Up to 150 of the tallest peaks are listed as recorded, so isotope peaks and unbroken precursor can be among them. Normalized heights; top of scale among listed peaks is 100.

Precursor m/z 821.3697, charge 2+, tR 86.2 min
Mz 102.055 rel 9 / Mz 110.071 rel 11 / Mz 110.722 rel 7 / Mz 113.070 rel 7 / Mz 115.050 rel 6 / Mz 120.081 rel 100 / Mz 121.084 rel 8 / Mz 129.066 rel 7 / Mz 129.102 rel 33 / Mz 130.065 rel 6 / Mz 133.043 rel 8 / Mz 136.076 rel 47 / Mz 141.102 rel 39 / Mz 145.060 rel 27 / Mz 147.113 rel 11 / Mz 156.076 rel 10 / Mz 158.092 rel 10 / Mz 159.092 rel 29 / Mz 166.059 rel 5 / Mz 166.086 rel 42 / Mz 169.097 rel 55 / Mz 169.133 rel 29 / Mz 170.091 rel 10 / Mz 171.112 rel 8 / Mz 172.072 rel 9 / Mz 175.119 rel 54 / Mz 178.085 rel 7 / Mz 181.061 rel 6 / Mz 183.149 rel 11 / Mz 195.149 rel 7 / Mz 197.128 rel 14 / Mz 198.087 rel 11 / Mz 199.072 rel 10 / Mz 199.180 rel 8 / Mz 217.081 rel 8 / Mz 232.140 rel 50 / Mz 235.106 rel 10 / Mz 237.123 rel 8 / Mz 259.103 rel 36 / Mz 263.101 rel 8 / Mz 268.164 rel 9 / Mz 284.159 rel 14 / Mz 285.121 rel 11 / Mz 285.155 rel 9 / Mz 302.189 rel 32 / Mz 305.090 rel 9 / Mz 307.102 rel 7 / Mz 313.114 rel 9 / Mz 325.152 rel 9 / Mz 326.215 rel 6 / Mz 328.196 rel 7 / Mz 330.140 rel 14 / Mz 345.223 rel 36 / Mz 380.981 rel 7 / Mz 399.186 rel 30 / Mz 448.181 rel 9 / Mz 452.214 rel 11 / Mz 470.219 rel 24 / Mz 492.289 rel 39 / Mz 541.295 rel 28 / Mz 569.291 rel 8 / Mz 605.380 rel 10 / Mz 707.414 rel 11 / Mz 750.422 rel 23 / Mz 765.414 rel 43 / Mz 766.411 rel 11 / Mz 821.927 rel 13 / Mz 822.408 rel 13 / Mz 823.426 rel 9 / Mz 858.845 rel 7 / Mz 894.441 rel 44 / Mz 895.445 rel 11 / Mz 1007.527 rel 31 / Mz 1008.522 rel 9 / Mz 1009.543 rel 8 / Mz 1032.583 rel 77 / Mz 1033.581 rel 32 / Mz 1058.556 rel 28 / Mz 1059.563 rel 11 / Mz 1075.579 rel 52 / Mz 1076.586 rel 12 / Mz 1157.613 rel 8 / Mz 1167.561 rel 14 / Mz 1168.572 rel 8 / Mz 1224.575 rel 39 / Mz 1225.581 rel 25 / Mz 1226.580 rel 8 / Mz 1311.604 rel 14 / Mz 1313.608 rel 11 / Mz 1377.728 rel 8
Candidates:
- GGTDSGC(cam)LEC(cam)LFLGR | 99%
Mods: carbamidomethylation on C7 and carbamidomethylation on C10
Elemental formula: C67H108N20O24S2
Mass error: -2.3 ppm
Matched intensity: 37%
Bonds covered: 12 of 14
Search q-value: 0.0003
Source protein: Uncharacterized protein (PHATRDRAFT_45541, B7FY15)
Location: 61-75
Taxon: Phaeodactylum tricornutum
Fragment matches: 120.08 = imm. F, 175.12 = y1, 232.14 = y2, 894.44 = y7, 765.41 = y6, 492.29 = y4, 1224.58 = y10, 345.22 = y3, 1007.53 = y8, 1225.58 = y10 M+1, 1311.60 = y11, 1167.56 = y9, 895.45 = y7 M+1, 766.41 = y6 M+1, 198.09 = b3-H2O, 158.09 = y1-NH3, 605.38 = y5, 102.06 = imm. E, 313.11 = b4-H2O, 1008.52 = y8 M+1, 305.09 = internal SGC(cam), 1226.58 = y10 M+2, 121.08 = imm. F M+1, 1168.57 = y9 M+1, 133.04 = imm. C(cam), 328.20 = y3-NH3, 115.05 = b2

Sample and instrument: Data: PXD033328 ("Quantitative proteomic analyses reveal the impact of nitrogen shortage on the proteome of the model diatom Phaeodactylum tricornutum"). The origin of the sample is Phaeodactylum tricornutum. Sample conditions: strain: Pt1 CCMP2561; material: cells; time: 7 days. Proteins were cut into peptides with trypsin. Measured on Q Exactive HF (HCD).